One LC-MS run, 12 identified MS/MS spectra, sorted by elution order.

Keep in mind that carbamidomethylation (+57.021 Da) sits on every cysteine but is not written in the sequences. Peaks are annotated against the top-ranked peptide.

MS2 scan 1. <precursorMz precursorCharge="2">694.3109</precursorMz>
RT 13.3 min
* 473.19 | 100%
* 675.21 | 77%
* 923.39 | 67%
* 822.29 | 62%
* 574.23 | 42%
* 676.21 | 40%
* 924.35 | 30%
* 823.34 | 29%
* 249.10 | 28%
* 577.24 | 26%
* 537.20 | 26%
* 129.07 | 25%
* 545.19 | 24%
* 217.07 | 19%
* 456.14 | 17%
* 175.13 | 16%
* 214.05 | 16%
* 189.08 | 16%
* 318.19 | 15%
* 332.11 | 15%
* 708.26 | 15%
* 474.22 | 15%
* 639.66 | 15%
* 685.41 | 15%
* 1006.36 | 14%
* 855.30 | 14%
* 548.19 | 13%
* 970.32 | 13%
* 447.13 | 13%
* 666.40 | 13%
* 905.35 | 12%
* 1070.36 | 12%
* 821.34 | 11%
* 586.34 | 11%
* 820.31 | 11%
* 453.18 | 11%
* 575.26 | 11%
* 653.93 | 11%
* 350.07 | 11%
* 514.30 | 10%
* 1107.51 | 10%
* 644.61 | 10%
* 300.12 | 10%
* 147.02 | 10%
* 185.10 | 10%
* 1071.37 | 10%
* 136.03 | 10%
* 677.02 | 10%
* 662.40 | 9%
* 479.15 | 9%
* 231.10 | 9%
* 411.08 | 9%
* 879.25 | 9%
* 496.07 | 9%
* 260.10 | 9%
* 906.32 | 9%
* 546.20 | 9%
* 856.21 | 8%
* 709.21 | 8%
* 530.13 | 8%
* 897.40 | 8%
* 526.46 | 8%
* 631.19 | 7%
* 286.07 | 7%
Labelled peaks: 175.13 = y1, 189.08 = a2, 217.07 = b2, 300.12 = b3-H2O, 318.19 = b3, 447.13 = b4-H2O, 456.14 = y4-NH3, 473.19 = y4, 474.22 = y4 iso1, 548.19 = b5-H2O, 574.23 = y5, 575.26 = y5 iso1, 586.34 = y10^2+, 675.21 = y6, 676.21 = y6 iso1, 685.41 = p-H2O^2+, 822.29 = y7, 823.34 = y7 iso1, 897.40 = b8-H2O, 905.35 = y8-H2O, 906.32 = y8-H2O iso1, 923.39 = y8, 924.35 = y8 iso1, 1070.36 = y9, 1071.37 = y9 iso1
Candidate: SETM[Oxidation]TFTTPSNR
Confidence: near certain
Other contenders: none in contention
Modifications: oxidation on M4; Mass error: -0.9 ppm; Matched intensity: 58%; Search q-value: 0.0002

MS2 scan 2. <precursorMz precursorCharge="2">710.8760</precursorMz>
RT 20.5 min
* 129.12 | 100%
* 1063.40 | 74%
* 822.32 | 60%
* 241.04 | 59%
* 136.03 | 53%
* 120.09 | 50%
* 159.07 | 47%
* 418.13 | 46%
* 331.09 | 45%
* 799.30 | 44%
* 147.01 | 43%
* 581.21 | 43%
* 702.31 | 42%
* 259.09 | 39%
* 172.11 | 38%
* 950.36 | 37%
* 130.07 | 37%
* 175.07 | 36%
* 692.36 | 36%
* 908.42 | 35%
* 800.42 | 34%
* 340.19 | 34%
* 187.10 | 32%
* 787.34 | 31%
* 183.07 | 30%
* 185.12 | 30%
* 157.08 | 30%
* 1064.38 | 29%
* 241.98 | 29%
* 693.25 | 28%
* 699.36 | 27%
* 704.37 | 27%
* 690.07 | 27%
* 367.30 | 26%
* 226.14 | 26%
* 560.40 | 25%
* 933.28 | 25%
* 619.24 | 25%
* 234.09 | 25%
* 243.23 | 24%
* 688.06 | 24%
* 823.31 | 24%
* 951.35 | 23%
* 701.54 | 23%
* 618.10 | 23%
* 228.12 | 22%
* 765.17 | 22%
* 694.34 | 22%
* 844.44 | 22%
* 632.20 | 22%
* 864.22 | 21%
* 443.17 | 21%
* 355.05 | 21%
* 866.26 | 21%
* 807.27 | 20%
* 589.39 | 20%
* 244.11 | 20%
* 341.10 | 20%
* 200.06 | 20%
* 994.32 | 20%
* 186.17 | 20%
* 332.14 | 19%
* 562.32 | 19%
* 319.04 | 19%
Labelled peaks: 136.03 = Y immonium, 147.01 = y1, 172.11 = b2, 234.09 = y2, 241.04 = b3-H2O, 259.09 = b3, 331.09 = y3, 355.05 = y6^2+, 418.13 = y4, 443.17 = a5, 581.21 = y5, 822.32 = y7, 950.36 = y8, 951.35 = y8 iso1, 1063.40 = y9, 1064.38 = y9 iso1
Candidate: NGSVLQLQYSPSK
Confidence: near certain
Other contenders: none in contention
Modifications: none; Mass error: +1.2 ppm; Matched intensity: 32%; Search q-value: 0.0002

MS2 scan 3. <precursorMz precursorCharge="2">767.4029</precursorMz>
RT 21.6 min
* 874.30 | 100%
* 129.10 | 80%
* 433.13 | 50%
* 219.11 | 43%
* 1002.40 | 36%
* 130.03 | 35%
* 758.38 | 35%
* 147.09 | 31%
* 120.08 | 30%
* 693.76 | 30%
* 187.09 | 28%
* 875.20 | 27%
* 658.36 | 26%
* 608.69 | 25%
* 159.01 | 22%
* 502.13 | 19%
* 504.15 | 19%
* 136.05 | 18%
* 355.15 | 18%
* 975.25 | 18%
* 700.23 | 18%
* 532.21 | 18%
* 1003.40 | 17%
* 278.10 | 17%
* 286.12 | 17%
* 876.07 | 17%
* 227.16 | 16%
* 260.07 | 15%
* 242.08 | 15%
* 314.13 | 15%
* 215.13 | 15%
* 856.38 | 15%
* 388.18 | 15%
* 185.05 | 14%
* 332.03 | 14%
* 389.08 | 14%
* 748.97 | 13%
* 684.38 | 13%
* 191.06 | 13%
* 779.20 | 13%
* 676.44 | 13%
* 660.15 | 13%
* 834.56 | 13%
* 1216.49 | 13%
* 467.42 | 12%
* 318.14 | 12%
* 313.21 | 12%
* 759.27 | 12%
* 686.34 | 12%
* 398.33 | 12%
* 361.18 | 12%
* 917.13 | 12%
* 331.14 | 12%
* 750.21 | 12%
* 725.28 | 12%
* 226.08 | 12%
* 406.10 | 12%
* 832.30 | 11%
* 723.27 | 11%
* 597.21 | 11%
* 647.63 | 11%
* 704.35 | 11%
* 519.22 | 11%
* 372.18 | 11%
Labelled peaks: 129.10 = y1-H2O, 147.09 = y1, 191.06 = a2, 219.11 = b2, 260.07 = y2-H2O, 278.10 = y2, 318.14 = b3, 388.18 = y3-H2O, 406.10 = y3, 433.13 = b4, 504.15 = a5, 519.22 = y4, 532.21 = b5, 658.36 = y11^2+, 693.76 = y12^2+, 758.38 = p-H2O^2+, 856.38 = y7-H2O, 874.30 = y7, 875.20 = y7 iso1, 1002.40 = y8, 1003.40 = y8 iso1, 1216.49 = y10
Candidate: FAVDVKPEEIQMK
Confidence: near certain
Other contenders: none in contention
Modifications: none; Mass error: +0.2 ppm; Matched intensity: 49%; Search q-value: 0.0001

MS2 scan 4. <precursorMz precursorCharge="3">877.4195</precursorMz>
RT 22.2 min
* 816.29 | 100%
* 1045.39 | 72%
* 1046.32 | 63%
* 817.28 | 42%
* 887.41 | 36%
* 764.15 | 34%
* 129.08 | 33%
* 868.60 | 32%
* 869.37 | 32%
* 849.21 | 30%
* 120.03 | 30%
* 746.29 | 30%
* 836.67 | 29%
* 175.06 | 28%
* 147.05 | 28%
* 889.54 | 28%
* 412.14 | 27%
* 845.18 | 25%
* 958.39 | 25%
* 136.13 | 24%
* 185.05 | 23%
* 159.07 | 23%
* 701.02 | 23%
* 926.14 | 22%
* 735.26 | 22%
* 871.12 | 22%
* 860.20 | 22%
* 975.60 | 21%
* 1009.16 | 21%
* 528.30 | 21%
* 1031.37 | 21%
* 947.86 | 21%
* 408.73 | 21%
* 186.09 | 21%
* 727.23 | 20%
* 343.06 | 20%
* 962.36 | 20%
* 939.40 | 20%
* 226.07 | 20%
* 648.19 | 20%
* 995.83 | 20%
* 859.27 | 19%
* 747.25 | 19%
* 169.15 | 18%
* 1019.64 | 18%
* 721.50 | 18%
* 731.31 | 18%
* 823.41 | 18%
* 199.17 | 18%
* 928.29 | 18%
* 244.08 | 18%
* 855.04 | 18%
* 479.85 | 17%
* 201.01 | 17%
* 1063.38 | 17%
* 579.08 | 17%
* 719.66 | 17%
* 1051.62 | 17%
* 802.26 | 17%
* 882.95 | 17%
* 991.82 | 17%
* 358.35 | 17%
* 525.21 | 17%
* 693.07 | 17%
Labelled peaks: 129.08 = y1-H2O, 147.05 = y1, 201.01 = y2-NH3, 408.73 = y8^2+, 479.85 = y10^2+, 746.29 = b8, 747.25 = b8 iso1, 816.29 = y8, 817.28 = y8 iso1, 887.41 = y9, 958.39 = y10, 962.36 = b10, 1031.37 = a11, 1045.39 = y11
Candidate: GSSDTAQVDTPAIENVSAAPETEAAAK
Confidence: very likely
Other contenders: none in contention
Modifications: none; Mass error: +0.4 ppm; Matched intensity: 30%; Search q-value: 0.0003

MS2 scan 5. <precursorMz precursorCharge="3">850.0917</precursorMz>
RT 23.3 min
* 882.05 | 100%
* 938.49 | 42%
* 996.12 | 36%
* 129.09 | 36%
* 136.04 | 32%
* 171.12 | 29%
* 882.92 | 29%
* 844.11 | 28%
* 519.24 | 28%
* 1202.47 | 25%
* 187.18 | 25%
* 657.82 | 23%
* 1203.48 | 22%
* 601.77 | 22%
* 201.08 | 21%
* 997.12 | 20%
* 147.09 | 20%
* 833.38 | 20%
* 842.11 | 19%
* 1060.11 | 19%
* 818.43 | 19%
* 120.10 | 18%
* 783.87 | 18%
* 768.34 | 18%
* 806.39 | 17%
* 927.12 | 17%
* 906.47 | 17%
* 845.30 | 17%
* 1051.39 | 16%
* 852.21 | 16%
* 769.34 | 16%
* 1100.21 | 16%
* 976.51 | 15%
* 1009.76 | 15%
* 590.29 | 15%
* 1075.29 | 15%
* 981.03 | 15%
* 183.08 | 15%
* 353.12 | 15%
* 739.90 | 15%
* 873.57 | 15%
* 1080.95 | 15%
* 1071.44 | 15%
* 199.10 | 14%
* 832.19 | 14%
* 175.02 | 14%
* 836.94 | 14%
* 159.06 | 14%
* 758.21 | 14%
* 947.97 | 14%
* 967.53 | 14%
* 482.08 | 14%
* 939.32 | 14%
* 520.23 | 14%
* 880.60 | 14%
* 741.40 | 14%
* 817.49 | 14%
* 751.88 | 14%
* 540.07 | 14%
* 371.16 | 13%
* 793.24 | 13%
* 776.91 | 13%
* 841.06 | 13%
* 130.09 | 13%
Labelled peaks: 120.10 = F immonium, 129.09 = y1-H2O, 147.09 = y1, 519.24 = y4, 540.07 = b8-H2O, 590.29 = y5, 793.24 = y22^3+, 817.49 = y7, 833.38 = y14^2+, 844.11 = p-H2O^3+, 882.05 = y15^2+, 938.49 = y16^2+, 996.12 = y17^2+, 1051.39 = y9, 1060.11 = y18^2+
Candidate: GGGGGGSQDLPM[Oxidation]RPVDFSNLAPFKK
Confidence: very likely
Other contenders: none in contention
Modifications: oxidation on M12; Mass error: -0.3 ppm; Matched intensity: 33%; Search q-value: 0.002

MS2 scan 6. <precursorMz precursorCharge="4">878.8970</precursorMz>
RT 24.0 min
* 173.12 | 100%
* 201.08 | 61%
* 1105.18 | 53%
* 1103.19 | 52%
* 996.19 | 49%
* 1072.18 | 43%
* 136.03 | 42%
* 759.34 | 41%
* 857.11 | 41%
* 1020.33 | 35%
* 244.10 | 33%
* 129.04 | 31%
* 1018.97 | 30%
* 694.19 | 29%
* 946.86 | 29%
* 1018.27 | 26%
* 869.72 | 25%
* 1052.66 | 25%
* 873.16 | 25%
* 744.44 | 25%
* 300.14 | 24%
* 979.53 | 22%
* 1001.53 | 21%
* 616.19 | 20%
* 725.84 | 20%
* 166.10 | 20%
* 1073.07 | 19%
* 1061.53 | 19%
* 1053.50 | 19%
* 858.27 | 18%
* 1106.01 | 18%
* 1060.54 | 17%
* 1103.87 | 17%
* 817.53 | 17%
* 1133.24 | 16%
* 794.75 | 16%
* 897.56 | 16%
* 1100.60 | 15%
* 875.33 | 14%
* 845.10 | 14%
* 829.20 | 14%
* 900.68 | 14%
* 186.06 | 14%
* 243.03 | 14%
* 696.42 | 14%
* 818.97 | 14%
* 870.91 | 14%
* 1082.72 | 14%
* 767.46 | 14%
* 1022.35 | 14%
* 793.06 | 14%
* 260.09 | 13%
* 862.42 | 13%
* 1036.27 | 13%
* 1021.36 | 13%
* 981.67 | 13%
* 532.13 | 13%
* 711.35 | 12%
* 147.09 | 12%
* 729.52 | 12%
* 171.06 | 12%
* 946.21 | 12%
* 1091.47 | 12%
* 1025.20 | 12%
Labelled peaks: 129.04 = y1-H2O, 136.03 = Y immonium, 147.09 = y1, 173.12 = a2, 201.08 = b2, 243.03 = y2-H2O, 300.14 = b3, 694.19 = y5, 857.11 = y6, 858.27 = y6 iso1, 979.53 = y15^2+, 1020.33 = y7, 1021.36 = y7 iso1, 1105.18 = y26^3+
Candidate: SIVCSDTKDQEEYNEEKPLNIYYCLCNK
Confidence: very likely
Other contenders: none in contention
Modifications: only the fixed ones; Mass error: +0.2 ppm; Matched intensity: 34%; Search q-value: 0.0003

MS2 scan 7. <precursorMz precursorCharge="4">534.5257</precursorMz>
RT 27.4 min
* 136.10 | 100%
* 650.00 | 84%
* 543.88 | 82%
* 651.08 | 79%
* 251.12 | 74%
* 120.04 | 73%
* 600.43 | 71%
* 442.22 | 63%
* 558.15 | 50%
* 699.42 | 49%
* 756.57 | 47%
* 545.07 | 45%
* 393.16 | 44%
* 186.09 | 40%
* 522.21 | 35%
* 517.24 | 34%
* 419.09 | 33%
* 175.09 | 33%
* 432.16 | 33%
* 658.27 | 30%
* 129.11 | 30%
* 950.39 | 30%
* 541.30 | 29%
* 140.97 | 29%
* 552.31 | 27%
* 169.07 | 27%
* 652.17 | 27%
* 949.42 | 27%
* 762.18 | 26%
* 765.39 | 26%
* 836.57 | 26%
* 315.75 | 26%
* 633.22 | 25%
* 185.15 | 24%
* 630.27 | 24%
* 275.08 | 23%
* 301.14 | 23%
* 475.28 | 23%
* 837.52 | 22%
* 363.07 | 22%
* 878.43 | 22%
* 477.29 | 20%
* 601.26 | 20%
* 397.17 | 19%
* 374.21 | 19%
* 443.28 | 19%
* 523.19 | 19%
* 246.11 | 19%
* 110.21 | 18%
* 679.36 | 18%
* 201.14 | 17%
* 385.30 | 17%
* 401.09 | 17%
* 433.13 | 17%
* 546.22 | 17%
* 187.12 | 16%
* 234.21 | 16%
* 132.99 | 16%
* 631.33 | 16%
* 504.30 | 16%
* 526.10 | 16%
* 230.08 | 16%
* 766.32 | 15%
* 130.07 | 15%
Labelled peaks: 110.21 = H immonium, 136.10 = Y immonium, 169.07 = b2-NH3, 175.09 = y1, 186.09 = b2, 301.14 = b3, 363.07 = y10^3+, 385.30 = y3, 442.22 = y4, 443.28 = y4 iso1, 475.28 = y9^2+, 541.30 = y5, 543.88 = y10^2+, 558.15 = y15^3+, 600.43 = y11^2+, 650.00 = y12^2+, 699.42 = y13^2+, 756.57 = y14^2+, 765.39 = y7, 766.32 = y7 iso1, 836.57 = y15^2+, 878.43 = y8, 949.42 = y9
Candidate: ANDYCNVVLHALSHVGPLR
Confidence: near certain
Other contenders: none in contention
Modifications: only the fixed ones; Mass error: -0.2 ppm; Matched intensity: 45%; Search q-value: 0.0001

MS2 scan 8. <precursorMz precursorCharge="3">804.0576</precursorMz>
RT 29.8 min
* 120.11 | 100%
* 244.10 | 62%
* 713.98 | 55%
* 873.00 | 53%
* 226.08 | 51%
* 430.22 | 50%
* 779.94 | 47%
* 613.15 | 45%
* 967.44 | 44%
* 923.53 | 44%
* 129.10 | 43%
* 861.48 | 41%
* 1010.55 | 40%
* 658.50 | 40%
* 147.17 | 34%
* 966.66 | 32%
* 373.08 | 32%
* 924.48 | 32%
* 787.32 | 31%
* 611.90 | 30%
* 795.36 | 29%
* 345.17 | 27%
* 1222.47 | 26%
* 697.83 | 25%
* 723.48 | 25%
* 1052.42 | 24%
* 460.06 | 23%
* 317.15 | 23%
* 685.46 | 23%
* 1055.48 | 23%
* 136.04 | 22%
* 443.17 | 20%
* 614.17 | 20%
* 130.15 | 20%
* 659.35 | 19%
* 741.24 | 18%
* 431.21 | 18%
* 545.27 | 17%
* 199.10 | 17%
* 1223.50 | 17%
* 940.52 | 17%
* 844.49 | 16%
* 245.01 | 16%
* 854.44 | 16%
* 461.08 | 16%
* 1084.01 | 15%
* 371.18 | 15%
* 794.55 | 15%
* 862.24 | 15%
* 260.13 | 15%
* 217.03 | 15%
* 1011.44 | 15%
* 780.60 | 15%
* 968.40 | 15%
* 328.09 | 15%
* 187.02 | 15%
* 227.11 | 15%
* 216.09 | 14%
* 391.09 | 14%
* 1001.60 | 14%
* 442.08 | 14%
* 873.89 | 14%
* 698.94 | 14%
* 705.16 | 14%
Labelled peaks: 120.11 = F immonium, 129.10 = y1-H2O, 147.17 = y1, 216.09 = a2, 226.08 = b2-H2O, 244.10 = b2, 260.13 = y2, 317.15 = y3, 373.08 = b3-H2O, 391.09 = b3, 430.22 = y4, 431.21 = y4 iso1, 545.27 = y5, 611.90 = y11^2+, 658.50 = y6, 659.35 = y6 iso1, 685.46 = y12^2+, 713.98 = y13^2+, 787.32 = y14^2+, 795.36 = y7, 844.49 = y15^2+, 873.00 = y16^2+, 923.53 = y17^2+, 967.44 = y18^2+ or b9-NH3, 1001.60 = y19-H2O^2+, 1010.55 = y19^2+, 1052.42 = y9, 1084.01 = y20^2+, 1222.47 = y11, 1223.50 = y11 iso1
Candidate: ENFSSTGNFGFGIQEHIDLGIK
Confidence: near certain
Other contenders: none in contention
Modifications: none; Mass error: -3.8 ppm; Matched intensity: 58%; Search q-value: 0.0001

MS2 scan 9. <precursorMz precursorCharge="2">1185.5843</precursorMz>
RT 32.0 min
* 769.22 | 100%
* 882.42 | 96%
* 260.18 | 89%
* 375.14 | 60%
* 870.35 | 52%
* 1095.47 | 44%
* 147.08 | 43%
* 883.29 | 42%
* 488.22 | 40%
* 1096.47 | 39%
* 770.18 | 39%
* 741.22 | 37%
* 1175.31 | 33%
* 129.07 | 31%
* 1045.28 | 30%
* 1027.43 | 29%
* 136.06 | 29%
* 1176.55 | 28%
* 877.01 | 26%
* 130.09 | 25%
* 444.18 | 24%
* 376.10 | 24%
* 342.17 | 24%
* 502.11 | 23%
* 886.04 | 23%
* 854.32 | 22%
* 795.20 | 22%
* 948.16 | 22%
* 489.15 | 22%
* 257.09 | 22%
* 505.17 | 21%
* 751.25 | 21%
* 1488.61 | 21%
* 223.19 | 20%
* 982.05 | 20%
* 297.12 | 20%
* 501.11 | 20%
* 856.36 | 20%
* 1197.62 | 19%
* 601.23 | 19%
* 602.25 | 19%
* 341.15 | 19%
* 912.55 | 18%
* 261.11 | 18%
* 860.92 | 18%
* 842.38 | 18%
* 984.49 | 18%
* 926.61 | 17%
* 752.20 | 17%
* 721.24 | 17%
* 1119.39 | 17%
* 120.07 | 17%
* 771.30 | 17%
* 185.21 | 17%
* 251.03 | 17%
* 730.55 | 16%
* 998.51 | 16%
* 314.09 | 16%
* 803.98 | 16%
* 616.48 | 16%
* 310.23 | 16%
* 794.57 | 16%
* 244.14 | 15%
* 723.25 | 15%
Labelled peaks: 120.07 = F immonium, 129.07 = y1-H2O, 136.06 = Y immonium, 147.08 = y1, 260.18 = y2, 375.14 = y3, 488.22 = y4, 501.11 = b5-H2O, 502.11 = b5-NH3, 601.23 = y5, 741.22 = a7, 751.25 = b7-H2O, 769.22 = b7, 770.18 = b7 iso1, 803.98 = b14^2+, 854.32 = a8, 870.35 = y14^2+, 882.42 = b8, 883.29 = b8 iso1, 926.61 = y15^2+, 998.51 = y8, 1027.43 = b9-H2O, 1045.28 = b9, 1095.47 = y9, 1096.47 = y9 iso1, 1488.61 = y12
Candidate: MGENSIHIYETPSFYLLDLK
Confidence: near certain
Other contenders: none in contention
Modifications: none; Mass error: -3.1 ppm; Matched intensity: 57%; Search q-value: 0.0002

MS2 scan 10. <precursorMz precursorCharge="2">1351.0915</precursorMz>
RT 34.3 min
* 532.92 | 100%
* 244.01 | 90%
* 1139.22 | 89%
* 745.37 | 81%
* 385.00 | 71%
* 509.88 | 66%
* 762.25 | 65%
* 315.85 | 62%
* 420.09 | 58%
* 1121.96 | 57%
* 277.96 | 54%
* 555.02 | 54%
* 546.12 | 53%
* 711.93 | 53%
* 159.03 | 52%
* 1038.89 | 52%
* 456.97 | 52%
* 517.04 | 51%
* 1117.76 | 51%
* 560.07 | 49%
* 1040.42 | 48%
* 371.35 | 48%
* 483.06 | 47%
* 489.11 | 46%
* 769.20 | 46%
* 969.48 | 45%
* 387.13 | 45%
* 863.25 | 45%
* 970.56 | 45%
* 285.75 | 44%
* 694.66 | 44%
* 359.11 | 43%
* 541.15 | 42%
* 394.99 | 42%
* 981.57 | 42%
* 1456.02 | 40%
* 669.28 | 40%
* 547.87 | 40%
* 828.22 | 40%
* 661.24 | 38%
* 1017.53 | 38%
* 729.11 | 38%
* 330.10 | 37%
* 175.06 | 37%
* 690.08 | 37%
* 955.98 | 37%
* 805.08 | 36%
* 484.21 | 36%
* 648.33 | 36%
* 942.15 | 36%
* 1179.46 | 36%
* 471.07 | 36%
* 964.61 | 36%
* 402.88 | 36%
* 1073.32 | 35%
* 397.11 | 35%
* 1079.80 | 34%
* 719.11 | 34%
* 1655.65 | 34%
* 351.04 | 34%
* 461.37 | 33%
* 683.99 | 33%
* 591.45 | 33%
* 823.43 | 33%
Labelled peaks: 159.03 = W immonium, 330.10 = b3, 387.13 = b4, 461.37 = y4, 762.25 = y7, 955.98 = y18^2+, 1179.46 = b11
Candidate: SELGWFASGEDMPGFQSLADDDQAK
Confidence: very likely
Other contenders: none in contention
Modifications: none; Mass error: +1.3 ppm; Matched intensity: 10%; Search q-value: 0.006

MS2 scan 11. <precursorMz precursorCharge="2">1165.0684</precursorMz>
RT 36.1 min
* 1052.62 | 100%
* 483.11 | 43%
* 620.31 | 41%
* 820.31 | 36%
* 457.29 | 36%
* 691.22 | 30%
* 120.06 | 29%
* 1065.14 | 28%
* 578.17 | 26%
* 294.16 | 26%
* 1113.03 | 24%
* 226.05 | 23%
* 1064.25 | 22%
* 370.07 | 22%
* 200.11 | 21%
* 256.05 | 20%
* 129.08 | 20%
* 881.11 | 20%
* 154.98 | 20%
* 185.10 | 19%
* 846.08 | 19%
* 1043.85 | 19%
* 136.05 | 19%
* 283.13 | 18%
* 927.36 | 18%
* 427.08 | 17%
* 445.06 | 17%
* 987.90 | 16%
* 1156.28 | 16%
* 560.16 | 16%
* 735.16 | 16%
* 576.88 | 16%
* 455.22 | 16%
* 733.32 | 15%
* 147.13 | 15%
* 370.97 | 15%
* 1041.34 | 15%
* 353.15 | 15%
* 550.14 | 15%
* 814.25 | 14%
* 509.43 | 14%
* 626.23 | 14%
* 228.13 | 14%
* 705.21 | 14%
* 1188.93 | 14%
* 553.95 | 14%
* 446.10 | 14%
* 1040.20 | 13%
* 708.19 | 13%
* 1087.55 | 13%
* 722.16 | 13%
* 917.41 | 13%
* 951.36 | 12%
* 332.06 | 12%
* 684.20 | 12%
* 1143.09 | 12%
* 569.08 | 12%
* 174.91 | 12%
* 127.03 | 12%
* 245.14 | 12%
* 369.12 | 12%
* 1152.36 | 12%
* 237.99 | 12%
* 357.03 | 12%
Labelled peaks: 120.06 = F immonium, 127.03 = a2, 129.08 = y1-H2O, 136.05 = Y immonium, 147.13 = y1, 154.98 = b2, 226.05 = b3, 294.16 = y2, 457.29 = y3, 578.17 = b7-NH3, 620.31 = y4, 691.22 = b8-NH3, 708.19 = b8, 733.32 = y5, 820.31 = y6, 1052.62 = y18^2+, 1064.25 = y8, 1152.36 = b12, 1156.28 = p-H2O^2+
Candidate: GPAPSANIESDIIDESLYYFK
Confidence: near certain
Other contenders: none in contention
Modifications: none; Mass error: +2.6 ppm; Matched intensity: 41%; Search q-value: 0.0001

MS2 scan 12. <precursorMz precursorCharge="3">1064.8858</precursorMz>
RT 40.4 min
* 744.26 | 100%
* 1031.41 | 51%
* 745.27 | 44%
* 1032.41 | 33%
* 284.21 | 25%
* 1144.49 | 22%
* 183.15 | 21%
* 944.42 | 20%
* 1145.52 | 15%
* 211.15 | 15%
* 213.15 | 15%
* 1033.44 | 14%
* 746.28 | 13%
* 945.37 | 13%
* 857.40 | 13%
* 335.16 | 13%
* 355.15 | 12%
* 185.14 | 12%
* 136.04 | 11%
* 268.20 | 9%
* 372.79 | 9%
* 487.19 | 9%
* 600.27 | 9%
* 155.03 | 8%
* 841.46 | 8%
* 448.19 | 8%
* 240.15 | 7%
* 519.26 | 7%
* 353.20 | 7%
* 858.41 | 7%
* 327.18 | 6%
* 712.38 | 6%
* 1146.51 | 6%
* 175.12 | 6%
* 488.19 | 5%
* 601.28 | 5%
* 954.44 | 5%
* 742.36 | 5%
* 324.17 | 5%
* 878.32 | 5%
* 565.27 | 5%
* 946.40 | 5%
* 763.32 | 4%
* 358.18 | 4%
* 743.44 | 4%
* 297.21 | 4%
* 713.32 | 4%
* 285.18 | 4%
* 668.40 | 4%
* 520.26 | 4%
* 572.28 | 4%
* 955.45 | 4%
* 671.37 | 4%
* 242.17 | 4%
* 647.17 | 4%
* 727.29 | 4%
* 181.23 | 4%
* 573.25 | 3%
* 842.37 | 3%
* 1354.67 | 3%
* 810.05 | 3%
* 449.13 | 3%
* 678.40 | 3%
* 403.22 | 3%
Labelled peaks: 136.04 = Y immonium, 175.12 = y1, 185.14 = a2, 213.15 = b2, 284.21 = b3, 324.17 = y5^2+, 327.18 = a4, 335.16 = y2, 355.15 = b4, 372.79 = y6^2+, 448.19 = y3, 519.26 = y4, 565.27 = b6, 647.17 = y5, 712.38 = b7, 727.29 = y6-NH3, 744.26 = y6, 745.27 = y6 iso1, 810.05 = b15^2+, 841.46 = b8, 842.37 = b8 iso1, 857.40 = y7, 858.41 = y7 iso1, 944.42 = y8, 945.37 = y8 iso1, 954.44 = b9, 955.45 = b9 iso1, 1031.41 = y9, 1032.41 = y9 iso1, 1144.49 = y10, 1145.52 = y10 iso1, 1354.67 = y12
Candidate: LVAAPLFELYDNSQGYGPIISSLPQALCR
Confidence: near certain
Other contenders: none in contention
Modifications: only the fixed ones; Mass error: +1.0 ppm; Matched intensity: 70%; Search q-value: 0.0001

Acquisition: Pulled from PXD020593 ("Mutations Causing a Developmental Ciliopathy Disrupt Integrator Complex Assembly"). Organisms in this study: Drosophila melanogaster and Homo sapiens. The peptides come from proteins digested with trypsin. Note that the instrument was Orbitrap Fusion. The fragment scans are low resolution (about ±0.5 m/z).